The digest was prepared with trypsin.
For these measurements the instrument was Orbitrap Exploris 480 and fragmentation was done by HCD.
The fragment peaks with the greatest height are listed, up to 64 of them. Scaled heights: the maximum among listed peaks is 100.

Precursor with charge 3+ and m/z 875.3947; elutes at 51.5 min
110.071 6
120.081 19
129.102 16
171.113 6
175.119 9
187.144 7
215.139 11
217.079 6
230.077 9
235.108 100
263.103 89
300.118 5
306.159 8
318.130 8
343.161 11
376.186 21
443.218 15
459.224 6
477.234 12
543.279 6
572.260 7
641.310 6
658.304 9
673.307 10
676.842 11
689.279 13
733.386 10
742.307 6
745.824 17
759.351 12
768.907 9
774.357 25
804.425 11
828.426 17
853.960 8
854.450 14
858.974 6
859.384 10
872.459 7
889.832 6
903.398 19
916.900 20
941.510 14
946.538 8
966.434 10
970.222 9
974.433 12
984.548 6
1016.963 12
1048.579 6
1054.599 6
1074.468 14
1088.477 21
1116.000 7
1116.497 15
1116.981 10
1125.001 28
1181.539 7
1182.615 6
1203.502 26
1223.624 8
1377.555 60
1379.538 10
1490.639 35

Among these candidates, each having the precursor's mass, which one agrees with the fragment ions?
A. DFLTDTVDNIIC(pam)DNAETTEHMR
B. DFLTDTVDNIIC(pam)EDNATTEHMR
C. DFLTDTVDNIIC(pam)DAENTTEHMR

DFLTDTVDNIIC(pam)DNAETTEHMR, candidate A. Per candidate, the matched b and y ions number 24 for A, 21 for B and 22 for C.

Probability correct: 90%
Peak assignments: 175.119 [y1] | 306.159 [y2] | 443.218 [y3] | 572.260 [y4] | 673.307 [y5] | 774.357 [y6] | 903.398 [y7] | 974.433 [y8] | 1088.477 [y9] | 1203.502 [y10] | 1377.555 [y11] | 689.279 [y11++] | 1490.639 [y12] | 745.824 [y12++] | 859.384 [y14++] | 916.900 [y15++] | 966.434 [y16++] | 1016.963 [y17++] | 1074.468 [y18++] | 1125.001 [y19++] | 1181.539 [y20++] | 263.103 [b2] | 376.186 [b3] | 477.234 [b4] | 1116.000 [y19-H2O++] | 459.224 [b4-H2O] | 235.108 [a2] | 187.144 [internal-LT-CO] | 215.139 [internal-LT] | 230.077 [internal-DN] | 300.118 [internal-TDT-H2O] | 318.130 [internal-TDT] | 343.161 [internal-DNI] | 110.071 [Imm-H] | 120.081 [Imm-F] | 1116.497 [y19-H2O++ isotope]